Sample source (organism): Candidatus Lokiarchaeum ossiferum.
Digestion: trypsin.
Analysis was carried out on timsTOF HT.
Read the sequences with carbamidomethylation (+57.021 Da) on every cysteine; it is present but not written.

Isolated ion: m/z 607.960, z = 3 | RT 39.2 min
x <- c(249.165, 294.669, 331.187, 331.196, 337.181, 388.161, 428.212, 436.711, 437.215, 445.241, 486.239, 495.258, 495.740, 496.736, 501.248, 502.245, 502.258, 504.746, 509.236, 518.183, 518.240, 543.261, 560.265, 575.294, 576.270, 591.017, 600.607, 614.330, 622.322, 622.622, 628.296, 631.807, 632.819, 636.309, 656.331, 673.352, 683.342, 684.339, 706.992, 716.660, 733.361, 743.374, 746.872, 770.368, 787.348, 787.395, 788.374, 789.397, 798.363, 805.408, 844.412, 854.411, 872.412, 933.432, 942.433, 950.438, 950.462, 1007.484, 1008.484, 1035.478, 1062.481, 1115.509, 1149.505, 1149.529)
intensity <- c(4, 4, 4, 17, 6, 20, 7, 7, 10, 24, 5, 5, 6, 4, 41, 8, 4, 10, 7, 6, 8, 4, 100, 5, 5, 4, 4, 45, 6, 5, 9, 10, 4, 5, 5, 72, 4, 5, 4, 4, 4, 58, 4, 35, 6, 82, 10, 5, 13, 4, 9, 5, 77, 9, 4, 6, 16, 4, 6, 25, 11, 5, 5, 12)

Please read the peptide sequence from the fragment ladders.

From precursor m/z 607.960 and charge 3+, the neutral mass comes to 1820.858 Da.

Stepping through the y ions from the C-terminus, beginning from water plus a proton (19.018):
y ion 331.196: +312.178 = a stretch of undetermined residues
y ion 445.241: +114.045 = N
y ion 560.265: +115.024 = D
y ion 673.352: +113.087 = L/I
y ion 787.395: +114.043 = N
y ion 950.462: +163.067 = Y
From the final y ion to the whole peptide (MH+): 871.40 = a stretch of undetermined residues

b series, read from the N-terminus, starting from a proton (1.007):
b ion 388.161: +387.154 = a stretch of undetermined residues
b ion 501.248: +113.087 = L/I
b ion 614.330: +113.082 = L/I
b ion 743.374: +129.044 = E
b ion 872.412: +129.038 = E
b ion 1035.478: +163.066 = Y
b ion 1149.529: +114.051 = N

Together the steps give {387.154}LLEEYNLDN{312.178}, with each open stretch written as its mass. Mass does not tell L from I, so L stands for either.

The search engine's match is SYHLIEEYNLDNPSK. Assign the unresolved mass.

Gap 387.154 -> SYH (387.154)
Gap 312.178 -> PSK (312.180)
Its calculated mass is 1820.858 Da, and the precursor gives 1820.858.

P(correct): 99%
Fragment matches: 331.20 = y3, 445.24 = y4, 560.27 = y5, 673.35 = y6, 337.18 = y6^2, 787.40 = y7, 950.46 = y8, 388.16 = b3, 501.25 = b4, 614.33 = b5, 743.37 = b6, 872.41 = b7, 436.71 = b7^2, 1035.48 = b8, 518.24 = b8^2, 1149.53 = b9, 631.81 = b10^2, 428.21 = y4-17, 656.33 = y6-17, 770.37 = y7-17, 933.43 = y8-17, 1062.48 = y9-17, 854.41 = b7-18, 509.24 = b8-18^2, 1007.48 = a8